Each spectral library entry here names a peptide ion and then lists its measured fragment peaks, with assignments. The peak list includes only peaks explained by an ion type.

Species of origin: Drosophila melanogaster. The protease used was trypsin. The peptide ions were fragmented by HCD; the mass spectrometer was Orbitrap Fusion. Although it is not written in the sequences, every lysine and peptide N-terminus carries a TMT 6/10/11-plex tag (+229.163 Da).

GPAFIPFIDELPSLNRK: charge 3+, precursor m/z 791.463
120.08 97 imm(F)
169.10 80 int. PA
217.13 126 int. PF-CO
230.17 604 cleaved tag
245.13 182 int. PF
259.20 67 a_1
287.19 211 b_1
316.17 124 int. PAF
358.21 42 int. FIP
376.28 257 y_1
427.29 117 a_3
455.28 258 b_3
463.78 78 y_6-NH3++
472.30 182 y_6++
473.24 221 int. PFID
528.84 244 y_7++
574.35 272 a_4
593.36 239 y_8++
602.28 92 int. PFIDE
602.35 998 b_4
629.39 65 y_3-NH3
687.44 214 a_5
715.43 999 b_5
829.48 180 y_12++
846.54 40 y_5
926.56 294 y_6-NH3
931.56 38 a_7
943.59 539 y_6
959.55 139 b_7
1056.67 93 y_7
1185.71 100 y_8
1187.66 92 b_9
1188.67 101 b_9 M+1
1300.75 111 y_9
1316.71 67 b_10
1317.71 85 b_10 M+1
1413.83 41 y_10
1414.83 44 y_10 M+1
1640.92 40 y_12-NH3
1657.95 192 y_12
1658.95 370 y_12 M+1
Estimated probability: 99%

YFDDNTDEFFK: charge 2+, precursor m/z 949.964
120.08 44 imm(F)
230.17 999 cleaved tag
365.24 177 a_1
376.28 320 y_1
393.23 299 b_1
512.31 57 a_2
523.34 206 y_2
540.30 86 b_2
655.33 275 b_3
670.41 149 y_3
770.36 325 b_4
781.44 43 y_4-H2O
799.46 176 y_4
856.40 17 a_5
884.40 67 b_5
914.48 55 y_5
957.45 28 a_6
985.45 33 b_6
1015.53 40 y_6
1082.46 17 b_7-H2O
1083.46 23 b_7-NH3
1100.47 200 b_7
1112.55 23 y_7-NH3
1129.57 80 y_7
1201.52 37 a_8
1229.52 109 b_8
1244.60 46 y_8
1245.60 54 y_8 M+1
1348.59 27 a_9
1349.59 36 a_9 M+1
1359.63 23 y_9
1376.58 38 b_9
1377.59 53 b_9 M+1
1506.70 19 y_10
Estimated probability: 99%

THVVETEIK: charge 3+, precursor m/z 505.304
201.12 28 int. VE-CO
203.10 32 int. ET-CO
213.09 35 int. ET-H2O
229.12 35 int. VE
230.17 309 cleaved tag
231.10 39 int. ET
234.64 149 b_2++
284.18 178 b_3++
331.22 155 b_1
333.71 69 b_4++
376.28 547 y_1
398.23 61 b_5++
439.75 59 b_6-H2O++
440.28 95 a_2
450.27 56 b_2-H2O
468.28 999 b_2
489.36 351 y_2
539.35 79 a_3
567.35 333 b_3
600.39 53 y_3-H2O
618.40 144 y_3
666.41 71 b_4
719.45 206 y_4
795.46 39 b_5
830.48 78 y_5-H2O
848.49 152 y_5
947.56 41 y_6
Estimated probability: 99%

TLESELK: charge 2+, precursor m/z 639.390
230.17 999 cleaved tag
243.13 26 int. LE
303.22 183 a_1
331.22 464 b_1
376.28 531 y_1
416.31 89 a_2
426.29 39 b_2-H2O
444.30 258 b_2
489.36 374 y_2
545.35 107 a_3
573.34 449 b_3
600.39 28 y_3-H2O
618.40 139 y_3
630.39 226 precursor-H2O++
632.38 46 a_4
642.37 23 b_4-H2O
660.38 172 b_4
687.42 23 y_4-H2O
705.44 452 y_4
761.43 155 a_5
771.41 64 b_5-H2O
789.42 527 b_5
816.47 50 y_5-H2O
834.48 291 y_5
874.51 53 a_6
902.50 231 b_6
947.56 321 y_6
Estimated probability: 99%

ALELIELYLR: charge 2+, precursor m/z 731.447
136.08 343 imm(Y)
158.09 110 y_1-NH3
175.12 666 y_1
230.17 999 cleaved tag
243.13 182 int. LE
249.16 141 int. LY-CO
271.18 204 y_2-NH3
273.21 322 a_1
277.15 119 int. LY
288.20 86 y_2
301.21 480 b_1
356.22 146 int. LEL
386.30 105 a_2
414.29 353 b_2
434.24 120 y_3-NH3
451.27 73 y_3
515.34 85 a_3
543.33 689 b_3
564.35 408 y_4
628.42 58 a_4
656.42 793 b_4
693.39 83 y_5
769.50 435 b_5
806.48 119 y_6
870.55 72 a_6
898.54 879 b_6
919.56 234 y_7
1011.63 307 b_7
1012.63 317 b_7 M+1
1048.60 182 y_8
1049.61 204 y_8 M+1
1161.69 209 y_9
1174.69 65 b_8
1175.69 89 b_8 M+1
Estimated probability: 99%

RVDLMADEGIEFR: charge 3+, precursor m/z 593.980
120.08 73 imm(F)
158.09 76 y_1-NH3
175.12 172 y_1
187.07 29 int. AD
193.64 59 b_1++
230.17 64 cleaved tag
245.08 23 int. DE
300.16 19 int. EGI
300.69 999 b_3++
302.10 28 int. DEG
305.16 74 y_2-NH3
322.19 387 y_2
357.23 90 b_4++
386.27 20 b_1
422.75 118 b_5++
434.20 19 y_3-NH3
451.23 79 y_3
458.27 62 b_6++
468.31 26 b_2-NH3
515.78 428 b_7++
564.31 42 y_4
580.30 96 b_8++
583.34 270 b_3-NH3
587.98 31 precursor-H2O+++
600.37 102 b_3
608.81 259 b_9++
621.34 256 y_5
665.36 49 b_10++
696.42 210 b_4-NH3
713.45 65 b_4
729.88 82 b_11++
732.37 66 y_6-H2O
750.38 304 y_6
816.50 23 a_5
827.47 63 b_5-NH3
844.49 42 b_5
865.41 191 y_7
936.44 199 y_8
1013.53 21 b_7-NH3
1030.56 63 b_7
1067.48 80 y_9
1180.57 145 y_10
1216.62 96 b_9
Estimated probability: 99%